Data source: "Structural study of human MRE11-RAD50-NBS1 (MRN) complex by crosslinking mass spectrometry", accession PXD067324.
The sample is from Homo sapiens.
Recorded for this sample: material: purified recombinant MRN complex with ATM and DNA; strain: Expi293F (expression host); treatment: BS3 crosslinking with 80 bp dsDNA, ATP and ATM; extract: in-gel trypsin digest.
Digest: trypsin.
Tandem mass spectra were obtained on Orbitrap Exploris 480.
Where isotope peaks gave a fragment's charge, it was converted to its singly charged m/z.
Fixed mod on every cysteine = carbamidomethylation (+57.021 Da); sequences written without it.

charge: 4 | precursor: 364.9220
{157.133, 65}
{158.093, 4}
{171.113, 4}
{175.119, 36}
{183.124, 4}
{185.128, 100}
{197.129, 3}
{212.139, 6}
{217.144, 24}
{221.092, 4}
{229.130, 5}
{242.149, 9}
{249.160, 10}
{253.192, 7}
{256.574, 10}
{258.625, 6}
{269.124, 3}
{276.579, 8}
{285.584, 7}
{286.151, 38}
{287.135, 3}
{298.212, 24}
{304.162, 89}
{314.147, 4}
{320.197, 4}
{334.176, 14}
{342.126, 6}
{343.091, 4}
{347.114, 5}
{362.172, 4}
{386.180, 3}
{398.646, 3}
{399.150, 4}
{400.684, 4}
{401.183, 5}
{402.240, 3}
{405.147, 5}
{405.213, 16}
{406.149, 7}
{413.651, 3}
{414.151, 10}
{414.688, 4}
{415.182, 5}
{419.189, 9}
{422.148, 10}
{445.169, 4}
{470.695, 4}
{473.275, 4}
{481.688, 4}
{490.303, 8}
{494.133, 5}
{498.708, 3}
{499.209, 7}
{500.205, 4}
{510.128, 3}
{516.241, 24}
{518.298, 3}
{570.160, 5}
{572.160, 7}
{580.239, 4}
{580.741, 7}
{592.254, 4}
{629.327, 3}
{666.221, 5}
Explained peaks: no ion series assigned
Rank 1: none found